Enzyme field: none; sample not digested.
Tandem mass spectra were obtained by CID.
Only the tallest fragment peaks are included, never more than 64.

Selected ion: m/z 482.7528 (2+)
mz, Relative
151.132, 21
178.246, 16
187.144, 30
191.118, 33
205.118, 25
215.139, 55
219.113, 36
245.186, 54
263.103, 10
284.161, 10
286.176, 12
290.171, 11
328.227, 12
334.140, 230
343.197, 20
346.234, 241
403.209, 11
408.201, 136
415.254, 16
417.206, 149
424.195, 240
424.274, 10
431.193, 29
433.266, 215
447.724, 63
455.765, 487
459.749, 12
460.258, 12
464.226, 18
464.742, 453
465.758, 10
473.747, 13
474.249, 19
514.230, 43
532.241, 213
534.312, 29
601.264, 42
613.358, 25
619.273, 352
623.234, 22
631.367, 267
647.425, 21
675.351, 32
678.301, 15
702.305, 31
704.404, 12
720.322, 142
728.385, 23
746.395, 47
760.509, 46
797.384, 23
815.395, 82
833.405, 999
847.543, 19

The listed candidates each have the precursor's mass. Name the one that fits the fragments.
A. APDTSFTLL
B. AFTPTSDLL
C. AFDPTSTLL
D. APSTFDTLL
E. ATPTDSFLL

Answer: C
For the b and y ions, the match counts are 5 for A, 6 for B, 13 for C, 5 for D and 3 for E.

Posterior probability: 99%
What each peak is:
internal TL-CO	187.14
a2	191.12
internal TL	215.14
b2	219.11
y2	245.19
internal FD	263.10
y3-H2O	328.23
b3	334.14
y3	346.23
y4-H2O	415.25
b4	431.19
y4	433.27
p-H2O(2+)	473.75
b5-H2O	514.23
b5	532.24
y5	534.31
b6-H2O	601.26
y6-H2O	613.36
b6	619.27
y6	631.37
b7-H2O	702.31
b7	720.32
y7-H2O	728.39
y7	746.40
b8-H2O	815.40
b8	833.41